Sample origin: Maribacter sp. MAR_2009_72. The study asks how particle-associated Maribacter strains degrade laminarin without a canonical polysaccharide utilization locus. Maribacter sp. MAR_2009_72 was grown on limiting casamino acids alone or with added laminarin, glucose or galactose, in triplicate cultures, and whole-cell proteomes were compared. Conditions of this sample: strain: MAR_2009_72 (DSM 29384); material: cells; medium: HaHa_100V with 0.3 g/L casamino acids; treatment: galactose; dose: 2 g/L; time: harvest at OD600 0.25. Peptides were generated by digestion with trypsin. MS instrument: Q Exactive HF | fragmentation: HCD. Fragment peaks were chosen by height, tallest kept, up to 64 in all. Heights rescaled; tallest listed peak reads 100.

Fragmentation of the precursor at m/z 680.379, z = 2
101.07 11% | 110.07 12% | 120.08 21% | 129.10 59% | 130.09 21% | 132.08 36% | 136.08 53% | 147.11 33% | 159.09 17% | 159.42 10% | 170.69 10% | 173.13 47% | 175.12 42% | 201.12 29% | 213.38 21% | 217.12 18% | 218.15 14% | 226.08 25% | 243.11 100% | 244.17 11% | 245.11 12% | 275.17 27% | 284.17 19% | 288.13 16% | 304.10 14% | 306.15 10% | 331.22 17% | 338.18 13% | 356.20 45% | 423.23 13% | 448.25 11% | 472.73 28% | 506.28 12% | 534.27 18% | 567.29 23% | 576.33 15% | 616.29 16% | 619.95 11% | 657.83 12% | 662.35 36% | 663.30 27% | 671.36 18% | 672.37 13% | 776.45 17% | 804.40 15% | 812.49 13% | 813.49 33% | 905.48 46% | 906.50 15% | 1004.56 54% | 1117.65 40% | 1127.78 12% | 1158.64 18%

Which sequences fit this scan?
NQLVESLKETAK
Reliability: secure, 99%

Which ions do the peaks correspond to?
b2 = 243.11, y1-H2O = 129.10, y9 = 1004.56, y8 = 905.48, b3 = 356.20, y10 = 1117.65, y1 = 147.11, y2-NH3 = 201.12, b2-NH3 = 226.08, y1-NH3 = 130.09, prec-H2O++ = 671.36, y7 = 776.45, y5 = 576.33, y2 = 218.15, b3-H2O = 338.18, Q immonium = 101.07, y4 = 448.25

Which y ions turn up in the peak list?
y1, y2, y4, y5, y7, y8, y9 and y10.

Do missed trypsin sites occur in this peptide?
The chain stayed uncut after K8, which makes 1.

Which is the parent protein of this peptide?
Ribonuclease Y (rny, A0ABY0UJQ2, Maribacter dokdonensis), residues 157 to 168.

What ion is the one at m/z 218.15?
The m/z 218.15 peak is y2, meaning the last 2 residues (AK), charge 1+.